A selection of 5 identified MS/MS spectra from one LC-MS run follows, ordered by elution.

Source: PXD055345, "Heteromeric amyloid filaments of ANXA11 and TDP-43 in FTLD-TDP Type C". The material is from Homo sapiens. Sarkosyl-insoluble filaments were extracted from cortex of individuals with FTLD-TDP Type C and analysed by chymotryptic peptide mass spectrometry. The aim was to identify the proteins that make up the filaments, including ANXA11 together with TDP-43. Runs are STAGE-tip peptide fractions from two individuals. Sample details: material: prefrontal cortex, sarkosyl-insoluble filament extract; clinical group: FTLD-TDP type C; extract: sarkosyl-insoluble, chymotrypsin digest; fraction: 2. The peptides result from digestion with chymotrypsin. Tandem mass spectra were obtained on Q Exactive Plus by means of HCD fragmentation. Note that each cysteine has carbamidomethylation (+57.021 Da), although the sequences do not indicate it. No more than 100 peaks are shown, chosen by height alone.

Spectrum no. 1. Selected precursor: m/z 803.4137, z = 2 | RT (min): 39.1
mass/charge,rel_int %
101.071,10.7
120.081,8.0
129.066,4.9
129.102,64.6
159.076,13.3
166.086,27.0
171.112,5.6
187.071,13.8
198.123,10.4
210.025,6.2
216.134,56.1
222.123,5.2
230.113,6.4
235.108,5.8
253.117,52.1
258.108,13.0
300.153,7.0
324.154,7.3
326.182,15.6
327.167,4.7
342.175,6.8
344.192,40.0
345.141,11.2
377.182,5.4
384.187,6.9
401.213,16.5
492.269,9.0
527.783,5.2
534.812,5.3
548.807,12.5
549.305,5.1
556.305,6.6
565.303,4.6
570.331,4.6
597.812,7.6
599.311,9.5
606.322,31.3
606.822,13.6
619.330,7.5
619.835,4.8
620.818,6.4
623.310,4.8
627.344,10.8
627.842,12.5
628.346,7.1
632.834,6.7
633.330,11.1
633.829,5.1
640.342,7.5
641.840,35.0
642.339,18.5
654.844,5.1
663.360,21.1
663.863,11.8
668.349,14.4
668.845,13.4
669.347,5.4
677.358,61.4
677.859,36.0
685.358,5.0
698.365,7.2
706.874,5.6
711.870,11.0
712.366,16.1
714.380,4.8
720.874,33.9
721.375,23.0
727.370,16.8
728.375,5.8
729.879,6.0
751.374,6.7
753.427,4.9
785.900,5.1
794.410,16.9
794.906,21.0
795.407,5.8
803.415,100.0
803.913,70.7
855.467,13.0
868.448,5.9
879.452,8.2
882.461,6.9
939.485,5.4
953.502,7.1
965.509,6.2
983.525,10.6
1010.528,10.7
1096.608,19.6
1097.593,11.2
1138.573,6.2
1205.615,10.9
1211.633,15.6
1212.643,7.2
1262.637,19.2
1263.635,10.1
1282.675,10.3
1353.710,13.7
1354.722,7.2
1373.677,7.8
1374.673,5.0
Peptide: SKQGPTQKQIDAASF (prob. 99%)
Modifications: none
Calculated monoisotopic mass: 1604.8158 Da
Intensity explained: 78%
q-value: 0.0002
Measured neutral mass: 1604.813 Da
Ion assignments: 101.071 immonium Q; 120.081 immonium F; 159.076 int. AS; 166.086 y1; 187.071 int. DA; 198.123 b2-H2O; 216.134 b2; 230.113 int. TQ; 235.108 y2-H2O; 253.117 y2; 258.108 int. DAA; 300.153 int. IDA; 324.154 y3; 326.182 b3-H2O; 327.167 b3-NH3; 344.192 b3; 345.141 int. DAAS; 377.182 y4-H2O; 384.187 b4-NH3; 401.213 b4; 492.269 b9^2+; 548.807 b10^2+; 549.305 b10^2+ M+1; 597.812 b11-NH3^2+; 599.311 b6; 606.322 b11^2+; 606.822 b11^2+ M+1; 632.834 b12-H2O^2+; 633.330 b12-NH3^2+; 633.829 b12-NH3^2+ M+1; 641.840 b12^2+; 642.339 b12^2+ M+1; 668.349 b13-H2O^2+; 668.845 b13-H2O^2+ M+1; 669.347 b13-H2O^2+ M+2; 677.358 b13^2+; 677.859 b13^2+ M+1; 711.870 b14-H2O^2+; 712.366 b14-NH3^2+; 720.874 b14^2+; 721.375 b14^2+ M+1; 727.370 b7; 728.375 b7 M+1; 794.410 precursor-H2O^2+; 794.906 precursor-NH3^2+; 795.407 precursor-NH3^2+ M+1; 803.415 precursor^2+; 803.913 precursor^2+ M+1; 855.467 b8; 879.452 y8; 965.509 b9-H2O; 983.525 b9; 1096.608 b10; 1205.615 y11; 1211.633 b11; 1212.643 b11 M+1; 1262.637 y12; 1263.635 y12 M+1; 1282.675 b12; 1353.710 b13; 1354.722 b13 M+1; 1373.677 y13-NH3; 1374.673 y13-NH3 M+1

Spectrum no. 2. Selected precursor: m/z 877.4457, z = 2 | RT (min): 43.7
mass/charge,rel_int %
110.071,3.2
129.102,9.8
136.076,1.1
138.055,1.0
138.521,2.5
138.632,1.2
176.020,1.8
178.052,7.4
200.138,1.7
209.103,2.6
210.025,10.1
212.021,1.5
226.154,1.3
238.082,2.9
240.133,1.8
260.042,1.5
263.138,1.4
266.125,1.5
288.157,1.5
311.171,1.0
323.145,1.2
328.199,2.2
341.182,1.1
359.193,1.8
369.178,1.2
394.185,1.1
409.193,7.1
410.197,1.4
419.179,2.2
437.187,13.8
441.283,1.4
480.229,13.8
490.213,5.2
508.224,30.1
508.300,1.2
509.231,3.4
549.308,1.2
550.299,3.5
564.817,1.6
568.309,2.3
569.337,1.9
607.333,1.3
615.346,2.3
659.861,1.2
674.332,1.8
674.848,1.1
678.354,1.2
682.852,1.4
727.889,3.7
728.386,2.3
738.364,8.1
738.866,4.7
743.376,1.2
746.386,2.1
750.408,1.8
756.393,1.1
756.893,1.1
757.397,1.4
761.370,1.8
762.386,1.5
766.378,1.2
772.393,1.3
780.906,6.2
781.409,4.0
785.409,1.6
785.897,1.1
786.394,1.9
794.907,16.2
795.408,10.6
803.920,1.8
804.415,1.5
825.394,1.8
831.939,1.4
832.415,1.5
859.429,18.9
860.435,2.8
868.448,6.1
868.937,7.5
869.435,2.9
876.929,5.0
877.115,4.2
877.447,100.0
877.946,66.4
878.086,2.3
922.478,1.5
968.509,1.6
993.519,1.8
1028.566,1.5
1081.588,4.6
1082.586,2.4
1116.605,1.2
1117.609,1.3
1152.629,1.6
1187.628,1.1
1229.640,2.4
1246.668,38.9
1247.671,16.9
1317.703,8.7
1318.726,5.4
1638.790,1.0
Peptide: GGAGGHAPGVARKACQIF (prob. 99%)
Modifications: only the fixed ones
Calculated monoisotopic mass: 1752.8842 Da
Intensity explained: 73%
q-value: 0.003
Measured neutral mass: 1752.877 Da
Ion assignments: 110.071 immonium H; 200.138 int. KA; 209.103 int. HA; 266.125 int. GHA; 323.145 int. AGGH; 409.193 a6; 410.197 a6 M+1; 419.179 b6-H2O; 437.187 b6; 480.229 a7; 490.213 b7-H2O; 508.224 b7; 509.231 b7 M+1; 550.299 b13-NH3^2+; 674.332 b15^2+; 727.889 y13^2+; 728.386 y13^2+ M+1; 738.364 b16^2+; 738.866 b16^2+ M+1; 756.393 y14^2+; 756.893 y14^2+ M+1; 757.397 y14^2+ M+2; 761.370 b10; 766.378 y6; 785.897 b17-H2O^2+; 786.394 b17-NH3^2+; 794.907 b17^2+; 795.408 b17^2+ M+1; 832.415 b11; 868.448 precursor-H2O^2+; 868.937 precursor-NH3^2+; 869.435 precursor-NH3^2+ M+1; 877.447 precursor^2+; 877.946 precursor^2+ M+1; 922.478 y7; 993.519 y8; 1116.605 b13; 1117.609 b13 M+1; 1187.628 b14; 1229.640 y11-NH3; 1246.668 y11; 1247.671 y11 M+1; 1317.703 y12

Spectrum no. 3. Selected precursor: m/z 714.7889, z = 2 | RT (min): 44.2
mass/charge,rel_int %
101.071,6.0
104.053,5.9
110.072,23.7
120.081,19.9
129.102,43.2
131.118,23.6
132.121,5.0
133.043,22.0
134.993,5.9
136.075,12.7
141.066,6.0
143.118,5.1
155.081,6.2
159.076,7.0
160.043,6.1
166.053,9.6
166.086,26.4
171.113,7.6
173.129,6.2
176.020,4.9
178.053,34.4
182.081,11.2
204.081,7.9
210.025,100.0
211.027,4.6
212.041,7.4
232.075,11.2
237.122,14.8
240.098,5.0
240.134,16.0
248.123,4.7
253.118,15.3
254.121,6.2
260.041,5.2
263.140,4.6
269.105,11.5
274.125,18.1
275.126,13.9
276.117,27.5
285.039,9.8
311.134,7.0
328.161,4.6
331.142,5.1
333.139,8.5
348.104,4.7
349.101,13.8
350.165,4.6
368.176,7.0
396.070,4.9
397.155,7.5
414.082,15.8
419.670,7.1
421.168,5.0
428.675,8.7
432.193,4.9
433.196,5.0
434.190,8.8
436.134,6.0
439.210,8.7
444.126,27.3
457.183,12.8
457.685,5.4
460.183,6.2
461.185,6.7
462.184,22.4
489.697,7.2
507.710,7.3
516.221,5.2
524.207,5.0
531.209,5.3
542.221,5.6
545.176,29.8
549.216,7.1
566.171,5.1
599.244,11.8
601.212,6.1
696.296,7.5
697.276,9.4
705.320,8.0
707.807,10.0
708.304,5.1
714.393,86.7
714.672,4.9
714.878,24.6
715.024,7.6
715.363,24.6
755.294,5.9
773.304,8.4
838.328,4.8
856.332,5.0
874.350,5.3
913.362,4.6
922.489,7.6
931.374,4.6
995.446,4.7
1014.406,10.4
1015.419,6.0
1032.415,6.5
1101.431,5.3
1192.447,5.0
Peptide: HMVACSSTGTCAF (prob. 99%)
Modifications: only the fixed ones
Calculated monoisotopic mass: 1427.5632 Da
Intensity explained: 27%
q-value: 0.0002
Measured neutral mass: 1427.563 Da
Ion assignments: 104.053 immonium M; 110.072 immonium H; 120.081 immonium F; 133.043 immonium C(cam); 166.086 y1; 237.122 y2; 269.105 b2; 276.117 int. SST; 331.142 int. VAC; 333.139 int. SSTG; 350.165 b3-H2O; 368.176 b3; 397.155 y3; 428.675 b8-H2O^2+; 439.210 b4; 457.183 b9-H2O^2+; 457.685 b9-H2O^2+ M+1; 462.184 int. MVAC; 507.710 b10-H2O^2+; 599.244 b5; 755.294 b7-H2O; 773.304 b7; 856.332 b8-H2O; 874.350 b8; 913.362 b9-H2O; 931.374 b9; 1014.406 b10-H2O; 1032.415 b10; 1192.447 b11

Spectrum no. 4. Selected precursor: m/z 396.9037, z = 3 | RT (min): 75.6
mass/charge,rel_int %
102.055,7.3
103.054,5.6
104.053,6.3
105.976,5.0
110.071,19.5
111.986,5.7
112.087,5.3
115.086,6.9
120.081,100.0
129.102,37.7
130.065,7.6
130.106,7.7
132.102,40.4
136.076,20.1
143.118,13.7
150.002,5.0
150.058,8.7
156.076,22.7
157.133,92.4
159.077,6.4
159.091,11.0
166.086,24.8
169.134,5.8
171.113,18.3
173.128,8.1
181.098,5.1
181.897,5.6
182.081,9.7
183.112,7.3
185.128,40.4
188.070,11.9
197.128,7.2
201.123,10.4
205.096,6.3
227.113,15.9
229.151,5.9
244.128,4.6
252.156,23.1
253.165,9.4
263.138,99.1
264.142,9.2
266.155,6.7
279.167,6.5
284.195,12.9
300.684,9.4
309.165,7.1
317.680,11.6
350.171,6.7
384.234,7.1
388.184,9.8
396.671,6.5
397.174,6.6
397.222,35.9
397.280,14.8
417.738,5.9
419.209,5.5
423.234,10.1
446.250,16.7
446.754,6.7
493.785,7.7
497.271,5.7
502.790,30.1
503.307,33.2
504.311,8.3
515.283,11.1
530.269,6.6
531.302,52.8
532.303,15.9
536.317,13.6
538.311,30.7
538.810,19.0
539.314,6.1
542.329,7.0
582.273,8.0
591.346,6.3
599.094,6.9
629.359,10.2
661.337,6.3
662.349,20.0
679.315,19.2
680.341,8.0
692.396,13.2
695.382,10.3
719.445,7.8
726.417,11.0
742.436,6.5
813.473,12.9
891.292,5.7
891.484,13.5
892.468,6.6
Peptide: LALGDKKLSPF (prob. 99%)
Modifications: none
Calculated monoisotopic mass: 1187.6914 Da
Intensity explained: 45%
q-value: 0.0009
Measured neutral mass: 1187.689 Da
Ion assignments: 120.081 immonium F; 143.118 int. LG-CO; 157.133 a2; 166.086 y1; 171.113 int. LG; 173.128 int. LS-CO; 183.112 int. LS-H2O; 185.128 b2; 201.123 int. LS; 244.128 int. DK; 263.138 y2; 264.142 y2 M+1; 350.171 y3; 417.738 y7^2+; 446.250 y8^2+; 446.754 y8^2+ M+1; 493.785 y9-H2O^2+; 502.790 y9^2+; 503.307 b10-H2O^2+; 538.311 y10^2+; 538.810 y10^2+ M+1; 539.314 y10^2+ M+2; 591.346 y5; 719.445 y6; 891.484 y8

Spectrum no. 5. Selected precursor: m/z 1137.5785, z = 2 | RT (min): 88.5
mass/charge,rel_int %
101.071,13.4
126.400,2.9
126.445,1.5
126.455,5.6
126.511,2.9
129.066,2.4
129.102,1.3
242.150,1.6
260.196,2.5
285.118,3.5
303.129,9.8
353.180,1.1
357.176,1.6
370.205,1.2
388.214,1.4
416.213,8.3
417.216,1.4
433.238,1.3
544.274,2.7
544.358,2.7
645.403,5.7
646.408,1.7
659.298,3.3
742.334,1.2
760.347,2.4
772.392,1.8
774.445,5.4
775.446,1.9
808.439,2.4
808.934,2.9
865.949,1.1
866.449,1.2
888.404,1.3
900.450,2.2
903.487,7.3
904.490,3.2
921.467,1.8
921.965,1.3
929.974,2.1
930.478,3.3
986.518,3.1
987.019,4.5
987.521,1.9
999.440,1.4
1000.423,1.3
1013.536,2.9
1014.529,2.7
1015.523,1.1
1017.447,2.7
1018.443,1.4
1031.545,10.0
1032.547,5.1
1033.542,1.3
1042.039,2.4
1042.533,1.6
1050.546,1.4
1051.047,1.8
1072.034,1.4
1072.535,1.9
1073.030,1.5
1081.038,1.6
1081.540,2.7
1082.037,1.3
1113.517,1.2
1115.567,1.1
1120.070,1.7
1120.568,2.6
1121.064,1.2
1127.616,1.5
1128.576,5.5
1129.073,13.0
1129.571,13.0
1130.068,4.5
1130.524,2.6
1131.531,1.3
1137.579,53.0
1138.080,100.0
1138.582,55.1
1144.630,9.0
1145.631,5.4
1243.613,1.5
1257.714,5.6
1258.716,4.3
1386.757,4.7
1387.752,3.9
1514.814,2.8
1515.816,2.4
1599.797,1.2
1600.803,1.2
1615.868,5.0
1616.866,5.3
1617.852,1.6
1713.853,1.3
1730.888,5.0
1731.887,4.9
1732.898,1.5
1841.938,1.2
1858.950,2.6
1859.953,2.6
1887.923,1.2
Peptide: SSQLQDTQELLQEETRQKL (prob. 99%)
Modifications: none
Calculated monoisotopic mass: 2273.1499 Da
Intensity explained: 90%
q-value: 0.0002
Measured neutral mass: 2273.142 Da
Ion assignments: 101.071 immonium Q; 242.150 int. QL; 260.196 y2; 285.118 b3-H2O; 303.129 b3; 357.176 int. LQD; 370.205 int. QLQ; 416.213 b4; 417.216 b4 M+1; 544.274 b5; 544.358 y4; 645.403 y5; 646.408 y5 M+1; 659.298 b6; 742.334 b7-H2O; 760.347 b7; 774.445 y6; 775.446 y6 M+1; 808.439 y13^2+; 808.934 y13^2+ M+1; 865.949 y14^2+; 866.449 y14^2+ M+1; 888.404 b8; 903.487 y7; 904.490 y7 M+1; 921.467 y15-NH3^2+; 921.965 y15-NH3^2+ M+1; 929.974 y15^2+; 930.478 y15^2+ M+1; 986.518 y16^2+; 987.019 y16^2+ M+1; 987.521 y16^2+ M+2; 999.440 b9-H2O; 1000.423 b9-NH3; 1013.536 y8-H2O; 1017.447 b9; 1018.443 b9 M+1; 1031.545 y8; 1032.547 y8 M+1; 1033.542 y8 M+2; 1042.039 y17-NH3^2+; 1042.533 y17-NH3^2+ M+1; 1050.546 y17^2+; 1051.047 y17^2+ M+1; 1072.034 b18^2+; 1072.535 b18^2+ M+1; 1073.030 b18^2+ M+2; 1128.576 precursor-H2O^2+; 1129.073 precursor-NH3^2+; 1129.571 precursor-NH3^2+ M+1; 1130.068 precursor-NH3^2+ M+2; 1130.524 b10; 1131.531 b10 M+1; 1137.579 precursor^2+; 1138.080 precursor^2+ M+1; 1138.582 precursor^2+ M+2; 1144.630 y9; 1145.631 y9 M+1; 1243.613 b11; 1257.714 y10; 1258.716 y10 M+1; 1386.757 y11; 1387.752 y11 M+1; 1514.814 y12; 1515.816 y12 M+1; 1615.868 y13; 1616.866 y13 M+1; 1713.853 y14-NH3; 1730.888 y14; 1731.887 y14 M+1; 1732.898 y14 M+2; 1858.950 y15; 1859.953 y15 M+1